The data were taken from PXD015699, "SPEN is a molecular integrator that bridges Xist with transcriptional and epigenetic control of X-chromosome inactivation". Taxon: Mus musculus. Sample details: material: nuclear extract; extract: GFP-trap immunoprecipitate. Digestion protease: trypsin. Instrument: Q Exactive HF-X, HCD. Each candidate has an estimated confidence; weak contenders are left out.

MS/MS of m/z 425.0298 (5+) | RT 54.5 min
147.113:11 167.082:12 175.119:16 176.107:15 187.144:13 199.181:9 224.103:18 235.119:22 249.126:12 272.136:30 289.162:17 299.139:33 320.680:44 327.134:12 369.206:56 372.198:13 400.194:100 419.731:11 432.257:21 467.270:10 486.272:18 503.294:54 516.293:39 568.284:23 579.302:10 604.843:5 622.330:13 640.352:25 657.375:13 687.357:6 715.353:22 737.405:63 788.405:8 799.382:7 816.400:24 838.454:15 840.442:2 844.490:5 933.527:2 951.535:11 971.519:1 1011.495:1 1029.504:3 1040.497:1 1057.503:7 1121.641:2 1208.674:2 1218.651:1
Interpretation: RDQPAFTPSGILTPHALGSR - 99%
Chemical formula: C93H149N29O28
Monoisotopic mass: 2120.1127 Da
Precursor mass error: -0.0 ppm
Intensity explained: 72%
Species: Mus musculus
Precursor neutral mass: 2120.113 Da
Order taken from the database: R1-D2, L17-S19
Interpreted peaks:
m/z 175.119: y1
m/z 432.257: y4
m/z 503.294: y5
m/z 640.352: y6
m/z 320.680: y6²⁺
m/z 737.405: y7
m/z 369.206: y7²⁺
m/z 838.454: y8
m/z 419.731: y8²⁺
m/z 951.535: y9
m/z 1121.641: y11
m/z 1208.674: y12
m/z 604.843: y12²⁺
m/z 272.136: b2
m/z 400.194: b3
m/z 249.126: b4²⁺
m/z 568.284: b5
m/z 715.353: b6
m/z 816.400: b7
m/z 1057.503: b10
m/z 486.272: y5-NH3
m/z 933.527: y9-H2O
m/z 467.270: y9-H2O²⁺
m/z 372.198: a3
m/z 687.357: a6
m/z 788.405: a7
m/z 235.119: internal-PH